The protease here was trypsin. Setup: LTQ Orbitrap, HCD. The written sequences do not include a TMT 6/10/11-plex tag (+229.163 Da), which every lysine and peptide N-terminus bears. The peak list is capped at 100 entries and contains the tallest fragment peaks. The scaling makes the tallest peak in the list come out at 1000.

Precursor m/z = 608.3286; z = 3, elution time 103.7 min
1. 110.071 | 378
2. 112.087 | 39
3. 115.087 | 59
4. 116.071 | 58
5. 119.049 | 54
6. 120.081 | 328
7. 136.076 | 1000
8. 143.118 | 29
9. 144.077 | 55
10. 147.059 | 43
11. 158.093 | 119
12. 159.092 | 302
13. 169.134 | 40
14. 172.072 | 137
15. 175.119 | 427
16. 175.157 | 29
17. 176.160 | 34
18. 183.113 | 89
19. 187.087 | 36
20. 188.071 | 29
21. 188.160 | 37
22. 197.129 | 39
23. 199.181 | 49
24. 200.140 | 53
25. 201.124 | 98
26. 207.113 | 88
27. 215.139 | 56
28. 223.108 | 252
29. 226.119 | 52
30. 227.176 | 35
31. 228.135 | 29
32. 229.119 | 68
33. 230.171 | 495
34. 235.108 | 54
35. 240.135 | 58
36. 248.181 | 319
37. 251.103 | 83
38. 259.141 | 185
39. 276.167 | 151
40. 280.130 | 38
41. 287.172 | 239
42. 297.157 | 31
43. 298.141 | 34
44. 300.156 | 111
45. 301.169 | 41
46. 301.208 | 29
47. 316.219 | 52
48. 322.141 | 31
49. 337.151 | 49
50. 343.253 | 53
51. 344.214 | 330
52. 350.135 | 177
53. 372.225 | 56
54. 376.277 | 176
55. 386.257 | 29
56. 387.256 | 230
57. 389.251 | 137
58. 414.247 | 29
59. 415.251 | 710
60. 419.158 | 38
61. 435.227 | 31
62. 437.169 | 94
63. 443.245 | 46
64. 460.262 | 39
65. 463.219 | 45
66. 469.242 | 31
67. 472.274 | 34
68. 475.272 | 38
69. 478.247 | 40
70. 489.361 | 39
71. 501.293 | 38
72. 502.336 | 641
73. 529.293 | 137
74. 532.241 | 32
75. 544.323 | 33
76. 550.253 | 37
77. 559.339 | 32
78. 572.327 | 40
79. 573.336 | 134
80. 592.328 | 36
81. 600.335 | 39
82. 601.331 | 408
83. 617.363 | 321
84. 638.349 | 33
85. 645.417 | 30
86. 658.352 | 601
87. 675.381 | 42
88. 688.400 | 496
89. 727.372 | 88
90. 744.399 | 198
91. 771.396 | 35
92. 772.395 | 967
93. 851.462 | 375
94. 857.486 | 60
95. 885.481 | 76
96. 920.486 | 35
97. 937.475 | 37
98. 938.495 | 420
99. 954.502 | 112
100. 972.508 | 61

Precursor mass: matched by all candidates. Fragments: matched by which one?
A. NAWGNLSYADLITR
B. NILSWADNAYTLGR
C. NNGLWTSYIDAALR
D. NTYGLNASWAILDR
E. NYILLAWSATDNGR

Best fit: A

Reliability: 0.99
Fragment annotation: 112.087 immonium R-NH3; 136.076 immonium Y; 144.077 GN-CO internal; 158.093 y1-NH3; 159.092 immonium W; 172.072 GN internal; 175.119 y1; 183.113 LS-H2O internal; 197.129 IT-H2O internal; 199.181 LI-CO internal; 200.140 NL-CO internal; 201.124 LS internal; 207.113 YA-CO internal; 215.139 IT internal; 223.108 SY-CO internal; 227.176 LI internal; 228.135 NL internal; 229.119 DL internal; 230.171 tag ion; 235.108 YA internal; 251.103 SY internal; 259.141 y2-NH3; 276.167 y2; 300.156 ADL internal; 316.219 a1; 322.141 SYA internal; 344.214 b1; 350.135 YAD internal; 372.225 y3-NH3; 387.256 a2; 389.251 y3; 415.251 b2; 435.227 LSYA internal; 437.169 SYAD internal; 463.219 YADL internal; 502.336 y4; 573.336 a3; 600.335 y5-NH3; 601.331 b3; 617.363 y5; 658.352 b4; 688.400 y6; 744.399 a5; 772.395 b5; 851.462 y7; 857.486 a6; 885.481 b6; 920.486 y8-H2O; 938.495 y8; 954.502 b7-H2O; 972.508 b7